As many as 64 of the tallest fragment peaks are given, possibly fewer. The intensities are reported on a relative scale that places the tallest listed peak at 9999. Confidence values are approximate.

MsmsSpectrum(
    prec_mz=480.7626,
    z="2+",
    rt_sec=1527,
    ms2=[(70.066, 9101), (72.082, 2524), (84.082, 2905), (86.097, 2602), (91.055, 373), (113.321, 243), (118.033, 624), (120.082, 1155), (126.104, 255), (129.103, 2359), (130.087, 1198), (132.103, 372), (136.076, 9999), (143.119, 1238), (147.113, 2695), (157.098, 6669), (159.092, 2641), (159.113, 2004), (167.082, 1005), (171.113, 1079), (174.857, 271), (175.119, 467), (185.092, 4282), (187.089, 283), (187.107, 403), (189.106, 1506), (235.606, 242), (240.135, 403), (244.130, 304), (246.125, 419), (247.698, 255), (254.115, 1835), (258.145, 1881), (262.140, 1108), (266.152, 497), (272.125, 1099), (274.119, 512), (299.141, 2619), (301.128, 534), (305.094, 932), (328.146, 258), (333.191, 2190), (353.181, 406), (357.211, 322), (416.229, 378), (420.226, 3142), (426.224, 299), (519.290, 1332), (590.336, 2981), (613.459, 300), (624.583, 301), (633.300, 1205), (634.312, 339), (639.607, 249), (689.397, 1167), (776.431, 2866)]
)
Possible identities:
- SPSVAVSWK | confident
PTMs: none | Chemical formula: C44H69N11O13 | Calculated monoisotopic mass: 959.5076 Da | Error: +3.1 ppm | Bonds covered: 7 of 8 | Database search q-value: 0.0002 | Source protein: Acyltransferase MbtK/IucB-like conserved domain-containing protein (SMACR_07440, A0A8S8ZIL9) | Organism: Sordaria macrospora
Peaks accounted for: immonium P (70.066); immonium V (72.082); immonium K-NH3 (84.082); y1-H2O (129.103); y1-NH3 (130.087); internal VA-CO (143.119); y1 (147.113); a2 (157.098); immonium W (159.092); internal SV-CO (159.113); b2-H2O (167.082); internal VA (171.113); b2 (185.092); internal SV (187.107); internal SVA-H2O (240.135); a3 (244.130); internal SW-CO (246.125); b3-H2O (254.115); internal SVA (258.145); b3 (272.125); internal SW (274.119); y2 (333.191); b4-H2O (353.181); y3 (420.226); y4 (519.290); y5 (590.336); y6 (689.397); y7 (776.431)

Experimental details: Sample: Sordaria macrospora. Sample conditions: genotype: wild type; medium: SWG medium. Proteolysis: trypsin. Mass spectrometer Q Exactive HF, fragmentation HCD.